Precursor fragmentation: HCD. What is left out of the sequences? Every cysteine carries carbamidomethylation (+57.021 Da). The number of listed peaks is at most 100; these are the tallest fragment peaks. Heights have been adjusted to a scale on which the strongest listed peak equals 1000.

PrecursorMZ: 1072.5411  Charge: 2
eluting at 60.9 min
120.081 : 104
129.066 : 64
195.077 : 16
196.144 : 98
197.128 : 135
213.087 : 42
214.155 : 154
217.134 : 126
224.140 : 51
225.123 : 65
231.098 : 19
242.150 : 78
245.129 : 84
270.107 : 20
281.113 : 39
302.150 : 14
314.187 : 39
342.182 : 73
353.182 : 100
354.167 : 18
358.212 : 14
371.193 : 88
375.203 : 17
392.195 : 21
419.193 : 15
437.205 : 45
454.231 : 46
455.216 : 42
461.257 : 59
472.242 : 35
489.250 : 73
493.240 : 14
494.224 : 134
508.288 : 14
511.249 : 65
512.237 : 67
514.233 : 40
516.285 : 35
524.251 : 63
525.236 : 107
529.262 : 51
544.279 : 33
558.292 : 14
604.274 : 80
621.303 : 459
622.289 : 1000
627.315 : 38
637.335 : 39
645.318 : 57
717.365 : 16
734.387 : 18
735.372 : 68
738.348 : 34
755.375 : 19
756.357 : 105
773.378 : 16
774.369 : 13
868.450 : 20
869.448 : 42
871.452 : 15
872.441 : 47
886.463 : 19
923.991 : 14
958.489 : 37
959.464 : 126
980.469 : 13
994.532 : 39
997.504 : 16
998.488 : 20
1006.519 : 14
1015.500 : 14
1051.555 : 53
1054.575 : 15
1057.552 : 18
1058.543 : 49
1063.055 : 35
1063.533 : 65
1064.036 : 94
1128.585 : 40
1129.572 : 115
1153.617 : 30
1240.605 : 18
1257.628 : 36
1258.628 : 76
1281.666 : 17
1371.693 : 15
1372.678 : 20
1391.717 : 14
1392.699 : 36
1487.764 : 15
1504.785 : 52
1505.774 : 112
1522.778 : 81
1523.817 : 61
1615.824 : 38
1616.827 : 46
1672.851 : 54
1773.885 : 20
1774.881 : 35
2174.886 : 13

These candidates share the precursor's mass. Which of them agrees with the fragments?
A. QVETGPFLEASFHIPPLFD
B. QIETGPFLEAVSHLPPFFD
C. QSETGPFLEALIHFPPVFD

The answer is QIETGPFLEAVSHLPPFFD, option B. b and y ion matches: 2 for A, 21 for B and 1 for C.

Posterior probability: 0.99
Peak assignments:
- 120.081: F immonium
- 213.087: internal ET-H2O
- 214.155: a2
- 217.134: internal PF-CO
- 224.140: b2-H2O
- 225.123: b2-NH3
- 231.098: internal ET
- 242.150: b2
- 245.129: internal PF
- 281.113: y2
- 302.150: internal GPF
- 342.182: internal PPF
- 353.182: b3-H2O
- 354.167: b3-NH3
- 358.212: internal PFL
- 371.193: b3
- 392.195: internal PFF
- 454.231: b4-H2O
- 455.216: b4-NH3
- 472.242: b4
- 489.250: internal PPFF
- 511.249: b5-H2O
- 512.237: b5-NH3
- 525.236: y4
- 529.262: b5
- 558.292: internal PFLEA
- 604.274: y5-H2O
- 622.289: y5
- 717.365: y6-H2O
- 735.372: y6
- 755.375: b7-H2O
- 756.357: b7-NH3
- 773.378: b7
- 868.450: b8-H2O
- 869.448: b8-NH3
- 872.441: y7
- 886.463: b8
- 959.464: y8
- 997.504: b9-H2O
- 998.488: b9-NH3
- 1015.500: b9
- 1058.543: y9
- 1063.533: p-H2O^2
- 1064.036: p-NH3^2
- 1129.572: y10
- 1240.605: y11-H2O
- 1258.628: y11
- 1371.693: y12
- 1391.717: b13-H2O
- 1392.699: b13-NH3
- 1504.785: b14-H2O
- 1505.774: b14-NH3
- 1522.778: b14
- 1615.824: y14
- 1616.827: y14+i
- 1672.851: y15
- 1773.885: y16
- 1774.881: y16+i